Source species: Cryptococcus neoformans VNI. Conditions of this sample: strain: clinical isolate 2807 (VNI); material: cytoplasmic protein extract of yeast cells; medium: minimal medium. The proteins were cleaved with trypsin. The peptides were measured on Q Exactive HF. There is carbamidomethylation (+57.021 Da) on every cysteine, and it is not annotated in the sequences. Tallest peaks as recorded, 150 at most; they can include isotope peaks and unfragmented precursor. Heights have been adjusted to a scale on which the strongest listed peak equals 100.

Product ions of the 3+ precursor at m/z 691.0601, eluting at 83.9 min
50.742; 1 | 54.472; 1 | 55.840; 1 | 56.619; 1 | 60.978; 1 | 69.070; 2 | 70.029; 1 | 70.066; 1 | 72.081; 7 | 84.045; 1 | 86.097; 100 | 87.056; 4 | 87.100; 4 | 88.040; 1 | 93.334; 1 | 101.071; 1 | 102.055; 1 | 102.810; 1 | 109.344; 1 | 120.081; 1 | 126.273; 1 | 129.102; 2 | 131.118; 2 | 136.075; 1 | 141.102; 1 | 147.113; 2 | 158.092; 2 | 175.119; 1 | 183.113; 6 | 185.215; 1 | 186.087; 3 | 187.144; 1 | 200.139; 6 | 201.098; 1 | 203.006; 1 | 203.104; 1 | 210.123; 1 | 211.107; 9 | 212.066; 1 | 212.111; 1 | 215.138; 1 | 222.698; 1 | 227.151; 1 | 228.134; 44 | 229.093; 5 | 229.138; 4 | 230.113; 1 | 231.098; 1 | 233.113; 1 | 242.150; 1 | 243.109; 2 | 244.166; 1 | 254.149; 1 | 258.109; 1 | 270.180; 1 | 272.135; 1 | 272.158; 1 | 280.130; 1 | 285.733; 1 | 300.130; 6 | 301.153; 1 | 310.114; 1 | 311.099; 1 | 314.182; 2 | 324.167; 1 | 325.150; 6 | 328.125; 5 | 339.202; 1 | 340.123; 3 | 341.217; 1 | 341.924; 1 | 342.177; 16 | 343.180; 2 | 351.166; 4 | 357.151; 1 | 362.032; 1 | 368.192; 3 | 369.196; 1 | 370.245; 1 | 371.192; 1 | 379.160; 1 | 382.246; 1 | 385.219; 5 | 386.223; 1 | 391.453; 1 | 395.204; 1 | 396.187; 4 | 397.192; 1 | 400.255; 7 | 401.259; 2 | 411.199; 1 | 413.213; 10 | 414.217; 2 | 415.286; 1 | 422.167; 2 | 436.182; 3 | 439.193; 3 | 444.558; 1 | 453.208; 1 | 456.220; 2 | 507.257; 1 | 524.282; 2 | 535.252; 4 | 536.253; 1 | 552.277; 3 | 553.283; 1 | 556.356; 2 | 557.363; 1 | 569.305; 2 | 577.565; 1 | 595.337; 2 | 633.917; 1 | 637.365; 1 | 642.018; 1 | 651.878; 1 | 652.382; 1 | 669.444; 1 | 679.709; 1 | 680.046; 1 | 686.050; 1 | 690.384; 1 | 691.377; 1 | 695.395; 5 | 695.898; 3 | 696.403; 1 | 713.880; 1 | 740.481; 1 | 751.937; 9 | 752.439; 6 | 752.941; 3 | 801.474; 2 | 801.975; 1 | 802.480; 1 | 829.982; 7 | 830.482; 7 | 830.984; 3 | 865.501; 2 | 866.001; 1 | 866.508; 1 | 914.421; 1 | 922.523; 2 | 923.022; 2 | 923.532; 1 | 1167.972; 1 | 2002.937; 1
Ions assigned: 147.113 y1, 400.255 y4, 556.356 y5, 669.444 y6, 740.481 y7, 595.337 y11++, 651.878 y12++, 695.395 y13++, 751.937 y14++, 801.474 y15++, 829.982 y16++, 865.501 y17++, 922.523 y18++, 228.134 b2, 342.177 b3, 413.213 b4, 569.305 b6, 129.102 y1-H2O, 382.246 y4-H2O, 210.123 b2-H2O, 211.107 b2-NH3, 324.167 b3-H2O, 325.150 b3-NH3, 395.204 b4-H2O, 396.187 b4-NH3, 453.208 b5-NH3, 552.277 b6-NH3, 200.139 a2, 314.182 a3, 385.219 a4, 158.092 internal NA-CO, 186.087 internal NA, 201.098 internal NN-CO, 229.093 internal NN, 230.113 internal TQ, 243.109 internal NAG, 254.149 internal PGV, 270.180 internal GVL, 300.130 internal NNA, 301.153 internal TQA, 341.217 internal AGVL, 357.151 internal NNAG, 70.066 imm(P), 72.081 imm(V), 84.045 imm(Q-NH3), 86.097 imm(L/I), 87.056 imm(N), 101.071 imm(Q), 136.075 imm(Y), 87.100 imm(L/I) iso1, 212.111 b2-NH3 iso1, 229.138 b2 iso1, 343.180 b3 iso1, 386.223 a4 iso1, 397.192 b4-NH3 iso1, 401.259 y4 iso1, 414.217 b4 iso1, 553.283 b6-NH3 iso1, 557.363 y5 iso1, 652.382 y12++ iso1, 695.898 y13++ iso1, 696.403 y13++ iso2, 752.439 y14++ iso1, 752.941 y14++ iso2, 801.975 y15++ iso1, 802.480 y15++ iso2, 830.482 y16++ iso1, 830.984 y16++ iso2, 866.001 y17++ iso1, 866.508 y17++ iso2, 923.022 y18++ iso1
Best match: INNAGVLSLGYTQALRPGVK (98%)
Calculated monoisotopic mass: 2070.1586 Da
Precursor mass error: -0.0 ppm
Matched intensity: 80%
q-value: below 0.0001
Taxon: Cryptococcus neoformans
Neutral mass: 2070.158 Da